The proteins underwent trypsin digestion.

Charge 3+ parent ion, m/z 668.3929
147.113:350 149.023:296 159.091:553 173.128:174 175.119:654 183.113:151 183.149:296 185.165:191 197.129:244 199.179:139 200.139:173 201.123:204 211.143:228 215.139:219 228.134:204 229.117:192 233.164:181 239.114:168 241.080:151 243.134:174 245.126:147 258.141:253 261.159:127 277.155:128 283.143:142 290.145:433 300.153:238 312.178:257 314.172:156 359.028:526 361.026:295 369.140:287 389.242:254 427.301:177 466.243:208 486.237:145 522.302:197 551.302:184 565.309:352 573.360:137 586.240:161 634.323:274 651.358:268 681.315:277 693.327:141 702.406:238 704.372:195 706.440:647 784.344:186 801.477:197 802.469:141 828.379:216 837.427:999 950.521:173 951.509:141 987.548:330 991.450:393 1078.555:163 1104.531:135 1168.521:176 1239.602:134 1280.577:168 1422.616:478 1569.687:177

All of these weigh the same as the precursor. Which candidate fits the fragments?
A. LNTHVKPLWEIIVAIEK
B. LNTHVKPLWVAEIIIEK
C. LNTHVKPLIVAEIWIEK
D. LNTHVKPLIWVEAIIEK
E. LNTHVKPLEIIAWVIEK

Candidate D, LNTHVKPLIWVEAIIEK. b and y ions with a match: 5 for A, 5 for B, 6 for C, 9 for D and 5 for E.

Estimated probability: 99%
Matched peaks: 159.091 = immonium W, 565.309 = b5, 147.113 = y1, 987.548 = y8, 389.242 = y3, 258.141 = y2-H2O, 300.153 = internal-VEA, 702.406 = y6, 466.243 = b4, 228.134 = b2, 801.477 = y7, 200.139 = a2, 314.172 = internal-EAI, 486.237 = internal-WVEA, 573.360 = y5